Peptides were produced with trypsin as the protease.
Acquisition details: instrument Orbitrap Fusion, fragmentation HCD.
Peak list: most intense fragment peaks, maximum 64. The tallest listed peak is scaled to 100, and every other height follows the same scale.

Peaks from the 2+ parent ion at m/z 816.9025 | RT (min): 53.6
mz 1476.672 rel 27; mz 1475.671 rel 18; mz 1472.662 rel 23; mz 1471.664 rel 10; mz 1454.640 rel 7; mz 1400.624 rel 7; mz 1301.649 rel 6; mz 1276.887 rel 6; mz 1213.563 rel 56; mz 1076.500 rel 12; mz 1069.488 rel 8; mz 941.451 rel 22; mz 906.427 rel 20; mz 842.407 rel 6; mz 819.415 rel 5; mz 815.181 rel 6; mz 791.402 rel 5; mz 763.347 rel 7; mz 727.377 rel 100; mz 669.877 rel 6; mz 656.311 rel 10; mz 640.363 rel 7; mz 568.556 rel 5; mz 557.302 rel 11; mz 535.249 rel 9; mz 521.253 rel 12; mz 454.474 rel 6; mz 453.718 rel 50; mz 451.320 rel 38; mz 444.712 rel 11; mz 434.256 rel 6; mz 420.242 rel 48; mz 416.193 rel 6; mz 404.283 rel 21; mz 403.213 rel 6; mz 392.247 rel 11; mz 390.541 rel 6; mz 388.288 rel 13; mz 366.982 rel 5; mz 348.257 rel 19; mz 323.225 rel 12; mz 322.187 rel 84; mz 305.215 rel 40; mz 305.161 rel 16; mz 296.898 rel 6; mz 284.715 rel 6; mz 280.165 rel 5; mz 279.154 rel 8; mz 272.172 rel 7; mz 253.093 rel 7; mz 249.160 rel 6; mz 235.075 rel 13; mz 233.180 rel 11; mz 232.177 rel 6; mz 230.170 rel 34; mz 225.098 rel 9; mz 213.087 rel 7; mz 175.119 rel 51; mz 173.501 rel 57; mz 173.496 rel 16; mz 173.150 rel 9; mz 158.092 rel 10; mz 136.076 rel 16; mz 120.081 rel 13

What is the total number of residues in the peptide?
Peptide length = 10 residues.

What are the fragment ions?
{"175.119": "y1 +R", "322.187": "y2 +F", "727.377": "y5 +YLE", "842.407": "y6 +D", "1076.500": "y8 +SF", "1213.563": "y9 +H", "420.242": "b1 +(tmtpro)-D", "557.302": "b2 +H", "791.402": "b4 +SF", "906.427": "b5 +D", "453.718": "b5^2", "1069.488": "b6 +Y", "535.249": "b6^2", "656.311": "b8^2 +LE", "158.092": "y1-17", "305.161": "y2-17", "444.712": "b5-18^2", "392.247": "a1", "225.098": "internal HS", "120.081": "immonium F", "136.076": "immonium Y", "305.215": "tag ion"}

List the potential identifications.
(tmtpro)-DHSFDYLEFR 99%